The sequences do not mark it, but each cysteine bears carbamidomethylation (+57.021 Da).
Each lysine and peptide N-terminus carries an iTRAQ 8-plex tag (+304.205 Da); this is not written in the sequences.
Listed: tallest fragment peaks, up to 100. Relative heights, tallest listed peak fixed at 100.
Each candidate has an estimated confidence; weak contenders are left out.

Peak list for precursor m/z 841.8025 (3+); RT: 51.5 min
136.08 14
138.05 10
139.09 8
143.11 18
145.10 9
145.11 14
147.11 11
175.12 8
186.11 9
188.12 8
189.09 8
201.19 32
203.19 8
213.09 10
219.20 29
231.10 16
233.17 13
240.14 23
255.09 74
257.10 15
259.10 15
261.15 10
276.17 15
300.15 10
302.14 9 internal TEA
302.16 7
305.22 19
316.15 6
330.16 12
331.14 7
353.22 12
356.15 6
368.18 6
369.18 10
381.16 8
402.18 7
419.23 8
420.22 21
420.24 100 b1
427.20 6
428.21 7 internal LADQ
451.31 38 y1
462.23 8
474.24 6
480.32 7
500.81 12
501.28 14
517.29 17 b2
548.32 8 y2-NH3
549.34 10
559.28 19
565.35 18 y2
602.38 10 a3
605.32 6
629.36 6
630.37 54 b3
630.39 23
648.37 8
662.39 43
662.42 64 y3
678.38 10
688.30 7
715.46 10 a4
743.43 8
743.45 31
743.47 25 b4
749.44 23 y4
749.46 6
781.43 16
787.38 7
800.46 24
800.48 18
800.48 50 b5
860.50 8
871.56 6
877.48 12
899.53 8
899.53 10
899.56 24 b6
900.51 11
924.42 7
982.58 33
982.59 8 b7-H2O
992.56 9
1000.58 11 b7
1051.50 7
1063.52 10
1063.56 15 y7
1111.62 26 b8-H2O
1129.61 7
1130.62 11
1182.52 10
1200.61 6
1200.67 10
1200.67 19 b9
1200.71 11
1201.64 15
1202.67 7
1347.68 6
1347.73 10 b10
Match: DPILGVTEAFLADQSPNK (99%)
Chemical formula: C99[13C]14H183N27[15N]2O35
Calculated mass: 2522.3842 Da
Mass error: +0.6 ppm
Precursor neutral mass: 2522.386 Da
Stretches of unproven order: E8-A9, A12-Q14
Apparently also in the isolation window: MLEMDEEYQGNVEATGEDFSVEPADTR [z=4] - y4 462.23, b2 549.34, y5 559.28, b3 678.38, b7 1182.52

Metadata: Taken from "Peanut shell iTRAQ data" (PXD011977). Sample origin: Arachis hypogaea. The sample: run type: fraction series; material: shell; extract: high-pH reversed-phase peptide fraction; itraq channels: mixed treatment conditions. Cleavage enzyme: trypsin. The instrument in this experiment was TripleTOF 5600.